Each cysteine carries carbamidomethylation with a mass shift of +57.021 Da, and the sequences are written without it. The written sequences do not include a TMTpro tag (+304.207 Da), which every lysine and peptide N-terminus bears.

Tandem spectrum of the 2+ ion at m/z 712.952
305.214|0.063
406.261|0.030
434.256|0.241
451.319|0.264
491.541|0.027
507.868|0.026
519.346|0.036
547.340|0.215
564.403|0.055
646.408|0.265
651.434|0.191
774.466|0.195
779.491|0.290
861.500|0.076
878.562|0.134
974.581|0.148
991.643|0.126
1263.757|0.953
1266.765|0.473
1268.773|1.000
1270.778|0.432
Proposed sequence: ELVQSLK (0.50); else EIVQSLK (0.50)
Leucine and isoleucine cannot be told apart here.
Annotation (best match): 305.214 intact tag | 406.261 a1 | 434.256 b1 | 451.319 y1 | 519.346 a2 | 547.340 b2 | 564.403 y2 | 646.408 b3 | 651.434 y3 | 774.466 b4 | 779.491 y4 | 861.500 b5 | 878.562 y5 | 974.581 b6 | 991.643 y6

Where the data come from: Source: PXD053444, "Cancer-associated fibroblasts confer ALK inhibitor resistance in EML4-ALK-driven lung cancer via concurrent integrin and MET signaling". The material is from Homo sapiens. Sample details: run type: fraction series; extract: whole proteome (no phospho-enrichment); tmt channels: vehicle (DMSO) or ALK inhibitor (AL1), monoculture or coculture with fibroblasts, 4 replicates each; fraction: 18. Protein cleavage by trypsin. Mass spectrometer: Q Exactive.